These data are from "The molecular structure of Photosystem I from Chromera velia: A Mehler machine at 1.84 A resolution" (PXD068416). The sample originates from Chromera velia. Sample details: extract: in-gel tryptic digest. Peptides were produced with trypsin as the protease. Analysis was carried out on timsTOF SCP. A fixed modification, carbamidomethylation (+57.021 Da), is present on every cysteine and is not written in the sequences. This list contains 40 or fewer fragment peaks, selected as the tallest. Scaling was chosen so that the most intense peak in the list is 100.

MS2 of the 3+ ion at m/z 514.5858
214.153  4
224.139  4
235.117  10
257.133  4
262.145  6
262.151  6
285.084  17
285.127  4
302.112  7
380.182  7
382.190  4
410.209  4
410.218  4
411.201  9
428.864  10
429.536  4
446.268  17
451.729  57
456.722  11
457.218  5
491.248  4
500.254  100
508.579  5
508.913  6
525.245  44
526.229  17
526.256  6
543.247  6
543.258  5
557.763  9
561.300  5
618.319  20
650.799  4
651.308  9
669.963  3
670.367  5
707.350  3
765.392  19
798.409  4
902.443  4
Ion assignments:
m/z 500.254: y9^2+
m/z 451.729: y8^2+
m/z 525.245: b4-H2O
m/z 618.319: y6
m/z 765.392: y7
m/z 446.268: y4
m/z 526.229: b4-NH3
m/z 235.117: internal PH
m/z 411.201: b3-NH3
m/z 557.763: y10^2+
m/z 380.182: b6-H2O^2+
m/z 302.112: internal WD
m/z 262.151: y2
m/z 508.913: precursor-NH3^3+
m/z 508.579: precursor-H2O^3+
m/z 543.258: b4
m/z 561.300: y5
m/z 224.139: b2-H2O
m/z 214.153: a2
m/z 491.248: y9-H2O^2+
m/z 410.218: b3-H2O
m/z 902.443: y8
m/z 650.799: y11^2+
m/z 382.190: internal PHF
m/z 707.350: y12^2+
Peptide: QIWDPHFGDALSR - 0.99
Mods: none
Chemical formula: C70H100N20O20
Calculated mass: 1540.7423 Da
Error: -4.3 ppm
Backbone bonds with an ion: 10 of 12
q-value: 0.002
Source protein: photosystem I (psaB, D9IXI4)
Protein positions: 402-414
Neutral mass: 1540.736 Da